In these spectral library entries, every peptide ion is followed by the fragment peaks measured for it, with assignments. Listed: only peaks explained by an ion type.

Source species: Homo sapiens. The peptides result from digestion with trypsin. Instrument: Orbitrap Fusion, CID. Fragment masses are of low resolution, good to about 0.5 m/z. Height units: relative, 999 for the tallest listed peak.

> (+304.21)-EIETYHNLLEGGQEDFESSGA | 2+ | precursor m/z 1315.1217
Mz 676.4 Int 136 = b3; Mz 759.5 Int 80 = b4-H2O; Mz 774.0 Int 87 = b10^2+; Mz 777.5 Int 137 = b4; Mz 922.5 Int 165 = b5-H2O;
Mz 940.4 Int 240 = b5; Mz 941.5 Int 121 = b5 isotope; Mz 959.5 Int 189 = b14^2+; Mz 1017.0 Int 924 = b15^2+; Mz 1026.4 Int 78 = y10;
Mz 1049.7 Int 87 = a6; Mz 1077.6 Int 257 = b6; Mz 1083.5 Int 233 = y11; Mz 1155.2 Int 999 = b17^2+; Mz 1191.7 Int 360 = b7;
Mz 1192.7 Int 87 = b7 isotope; Mz 1198.7 Int 331 = b18^2+; Mz 1212.5 Int 230 = y12; Mz 1233.2 Int 447 = b19-H2O^2+; Mz 1242.3 Int 153 = b19^2+;
Mz 1270.6 Int 395 = b20^2+; Mz 1304.7 Int 258 = b8; Mz 1305.8 Int 87 = b8 isotope; Mz 1417.8 Int 633 = b9; Mz 1418.8 Int 120 = b9 isotope;
Mz 1546.8 Int 772 = b10; Mz 1547.8 Int 287 = b10 isotope; Mz 1552.7 Int 102 = y15; Mz 1603.8 Int 125 = b11; Mz 1660.9 Int 122 = b12;
Mz 1689.7 Int 211 = y16; Mz 1789.0 Int 89 = b13; Mz 1918.0 Int 83 = b14; Mz 1953.8 Int 109 = y18
P(correct): 0.99

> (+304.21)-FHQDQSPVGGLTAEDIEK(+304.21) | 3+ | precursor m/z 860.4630
Mz 451.3 Int 309 = y1; Mz 524.4 Int 169 = b6^2+; Mz 580.4 Int 627 = y2; Mz 581.3 Int 156 = y2 isotope; Mz 622.3 Int 265 = b8^2+;
Mz 650.9 Int 118 = b9^2+; Mz 679.3 Int 186 = b10^2+; Mz 693.5 Int 282 = y3; Mz 736.1 Int 614 = b11^2+; Mz 767.1 Int 308 = y12^2+;
Mz 777.6 Int 492 = b12-H2O^2+; Mz 786.5 Int 278 = b12^2+; Mz 808.5 Int 342 = y4; Mz 809.6 Int 168 = y4 isotope; Mz 813.1 Int 494 = b13-H2O^2+;
Mz 822.0 Int 253 = b13^2+; Mz 832.6 Int 149 = b4; Mz 877.5 Int 240 = b14-H2O^2+; Mz 886.5 Int 486 = b14^2+; Mz 937.6 Int 320 = y5;
Mz 938.5 Int 139 = y5 isotope; Mz 943.9 Int 560 = b15^2+; Mz 960.5 Int 108 = b5; Mz 1000.8 Int 999 = b16^2+; Mz 1008.6 Int 284 = y6;
Mz 1009.7 Int 145 = y6 isotope; Mz 1047.5 Int 316 = b6; Mz 1064.9 Int 406 = b17^2+ or y17^2+; Mz 1109.7 Int 402 = y7; Mz 1243.7 Int 131 = b8;
Mz 1336.8 Int 149 = y10
P(correct): 0.99

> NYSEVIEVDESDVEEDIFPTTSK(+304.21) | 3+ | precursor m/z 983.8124
Mz 419.3 Int 383 = y5^2+; Mz 451.3 Int 158 = y1; Mz 493.0 Int 305 = y6^2+; Mz 538.4 Int 284 = y2; Mz 539.3 Int 59 = y2 isotope;
Mz 593.3 Int 88 = b5; Mz 639.4 Int 183 = y3; Mz 706.4 Int 171 = b6; Mz 707.4 Int 60 = b6 isotope; Mz 736.1 Int 157 = y10^2+;
Mz 740.5 Int 125 = y4; Mz 819.5 Int 70 = y5-H2O; Mz 835.4 Int 177 = b7; Mz 837.5 Int 999 = y5; Mz 838.5 Int 258 = y5 isotope;
Mz 843.1 Int 63 = y12^2+; Mz 886.4 Int 58 = y13^2+; Mz 917.4 Int 169 = b8-NH3; Mz 918.5 Int 56 = b8-NH3 isotope; Mz 934.5 Int 543 = b8;
Mz 935.4 Int 202 = b8 isotope; Mz 999.6 Int 54 = y15-H2O^2+; Mz 1008.7 Int 391 = y15^2+; Mz 1032.5 Int 132 = b9-NH3; Mz 1033.5 Int 60 = b9-NH3 isotope;
Mz 1049.5 Int 77 = b9; Mz 1050.5 Int 56 = b9 isotope; Mz 1057.2 Int 403 = b18^2+; Mz 1105.7 Int 50 = b19^2+; Mz 1122.7 Int 614 = y17^2+;
Mz 1179.4 Int 364 = y18^2+; Mz 1197.8 Int 230 = b21-H2O^2+; Mz 1241.3 Int 135 = b22-H2O^2+; Mz 1265.6 Int 84 = b11; Mz 1479.6 Int 146 = b13;
Mz 1480.6 Int 98 = b13 isotope; Mz 1852.8 Int 55 = b16; Mz 1965.9 Int 66 = b17
P(correct): 0.99